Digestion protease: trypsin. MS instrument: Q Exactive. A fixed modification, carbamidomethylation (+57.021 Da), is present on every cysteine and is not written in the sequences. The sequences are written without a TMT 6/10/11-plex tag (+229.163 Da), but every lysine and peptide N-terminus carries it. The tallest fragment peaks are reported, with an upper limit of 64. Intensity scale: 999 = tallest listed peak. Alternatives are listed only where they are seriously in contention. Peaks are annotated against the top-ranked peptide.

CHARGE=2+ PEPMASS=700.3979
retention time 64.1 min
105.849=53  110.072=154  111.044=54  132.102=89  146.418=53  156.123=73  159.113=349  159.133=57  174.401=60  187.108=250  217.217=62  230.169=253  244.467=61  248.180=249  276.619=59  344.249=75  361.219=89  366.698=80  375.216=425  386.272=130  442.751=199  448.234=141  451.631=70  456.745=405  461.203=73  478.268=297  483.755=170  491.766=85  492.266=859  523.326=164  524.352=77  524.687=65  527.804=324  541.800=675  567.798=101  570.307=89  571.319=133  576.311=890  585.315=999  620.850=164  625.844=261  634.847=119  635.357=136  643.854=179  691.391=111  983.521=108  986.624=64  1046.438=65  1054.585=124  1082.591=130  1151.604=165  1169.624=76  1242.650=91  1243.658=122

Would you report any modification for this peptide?
No, none.

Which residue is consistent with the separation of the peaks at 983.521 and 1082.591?
That is a gap of 99.070, so it matches valine (V) (residue mass 99.068).

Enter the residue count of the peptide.
The peptide is 10 residues long.

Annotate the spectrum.
imm. H	110.072
y1	132.102
internal VS-CO	159.113
internal VS	187.108
tag ion	230.169
b1	386.272
b5-NH3++	448.234
b5++	456.745
internal PEYA	461.203
b6-NH3++	483.755
b6++	492.266
b2	523.326
b7++	541.800
b8-H2O++	576.311
b8++	585.315
b9-H2O++	625.844
b9++	634.847
parent-H2O++	691.391
b6	983.521
b7	1082.591
b8-H2O	1151.604
b8	1169.624

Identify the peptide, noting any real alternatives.
1. RHPEYAVSVL | near certain, 99%

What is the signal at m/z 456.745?
The m/z 456.745 peak is b5++, meaning the first 5 residues (RHPEY), charge 2+.